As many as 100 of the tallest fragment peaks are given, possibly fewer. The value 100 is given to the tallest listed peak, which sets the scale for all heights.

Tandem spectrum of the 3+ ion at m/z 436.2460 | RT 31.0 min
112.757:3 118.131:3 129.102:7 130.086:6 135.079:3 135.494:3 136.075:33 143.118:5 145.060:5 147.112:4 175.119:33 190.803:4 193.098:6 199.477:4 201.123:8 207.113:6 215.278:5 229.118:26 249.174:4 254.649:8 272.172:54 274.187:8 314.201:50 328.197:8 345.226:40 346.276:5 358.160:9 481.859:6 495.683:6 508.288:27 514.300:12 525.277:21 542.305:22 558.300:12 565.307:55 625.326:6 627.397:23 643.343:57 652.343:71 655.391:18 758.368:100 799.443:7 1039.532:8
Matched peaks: 175.12 [y1+], 274.19 [y2+], 345.23 [y3+], 508.29 [y4+], 254.65 [y4++], 565.31 [y5+], 652.34 [y6+], 542.31 [b5+], 655.39 [b6+], 328.20 [b6++], 799.44 [b8+], 525.28 [b5-NH3+], 558.30 [b11-NH3++], 627.40 [a6+], 145.06 [SG internal], 201.12 [LS internal], 136.08 [imm(Y)]
Candidate peptides: {"KRAEGLSGYAVR": 0.99}
Mods: none | Formula: C56H95N19O17 | Calculated mass: 1305.7153 Da | Precursor error: +0.6 ppm | Intensity explained: 50% | Bond coverage: 7 of 11 | From protein: Sperm microtubule inner protein 8 (SPMIP8, Q6URK8) | Location: 152-163 | Species: Homo sapiens

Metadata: Taxonomy: Homo sapiens. The peptides result from digestion with trypsin. Fragmentation was carried out by HCD.